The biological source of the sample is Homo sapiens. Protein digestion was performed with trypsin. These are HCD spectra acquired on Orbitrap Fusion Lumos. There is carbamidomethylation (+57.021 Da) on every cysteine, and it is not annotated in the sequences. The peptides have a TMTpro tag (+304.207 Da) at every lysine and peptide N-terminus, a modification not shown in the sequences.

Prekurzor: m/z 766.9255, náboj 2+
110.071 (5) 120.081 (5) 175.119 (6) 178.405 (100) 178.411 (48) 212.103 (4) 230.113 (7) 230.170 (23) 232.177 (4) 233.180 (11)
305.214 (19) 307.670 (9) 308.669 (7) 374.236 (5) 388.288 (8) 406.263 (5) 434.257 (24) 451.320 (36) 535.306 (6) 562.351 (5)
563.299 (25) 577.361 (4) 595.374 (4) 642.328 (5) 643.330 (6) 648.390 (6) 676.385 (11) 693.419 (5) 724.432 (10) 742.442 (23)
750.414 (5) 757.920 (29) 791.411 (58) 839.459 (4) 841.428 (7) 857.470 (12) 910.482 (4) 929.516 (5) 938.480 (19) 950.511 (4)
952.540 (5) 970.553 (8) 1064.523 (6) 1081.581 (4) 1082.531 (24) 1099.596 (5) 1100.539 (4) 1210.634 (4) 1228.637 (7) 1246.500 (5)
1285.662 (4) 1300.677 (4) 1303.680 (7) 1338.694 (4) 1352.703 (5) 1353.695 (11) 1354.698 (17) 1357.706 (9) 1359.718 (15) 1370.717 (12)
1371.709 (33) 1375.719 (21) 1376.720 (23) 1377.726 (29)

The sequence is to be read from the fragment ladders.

Neutral mass 1531.836 Da (precursor m/z 766.9255, 2+).

From a start of water plus a proton (19.018), the y ions read from the C-terminal end:
y1 451.320: +432.302 = K(+304.21)
y3 742.442: +291.122 = a gap that fits Q + Y (order open)
y4 857.470: +115.028 = D
y5 970.553: +113.083 = L/I
y6 1099.596: +129.043 = E
From the last y ion to the intact peptide (MH+): 433.25 = E with the terminal +304.21

In the b series, reading runs from the N-terminus and begins at a proton (1.007):
b1 434.257: +433.250 = E with the terminal +304.21
b2 563.299: +129.042 = E
b3 676.385: +113.086 = L/I
b4 791.411: +115.026 = D
b6 1082.531: +291.120 = a gap that fits Q + Y (order open)
What remains between the final b ion and the whole peptide (MH+, less water)? 432.30 = K(+304.21)

So far the sequence reads EELD{291.120}K, with masses in place of the unread parts. I and L are not distinguished.

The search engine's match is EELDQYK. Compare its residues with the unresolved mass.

QY accounts for the 291.120 gap (calc. 291.122).
Its calculated mass is 1531.838 Da, and the precursor gives 1531.836.

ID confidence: very high, 98%
Labelled peaks:
tag ion	305.21
a1	406.26
b1	434.26
y1	451.32
a2	535.31
b2	563.30
a3	648.39
b3	676.39
y3-H2O	724.43
y3	742.44
parent-H2O++	757.92
b4	791.41
y4-H2O	839.46
y4	857.47
y5-H2O	952.54
y5	970.55
b6-H2O	1064.52
y6-H2O	1081.58
b6	1082.53
y6	1099.60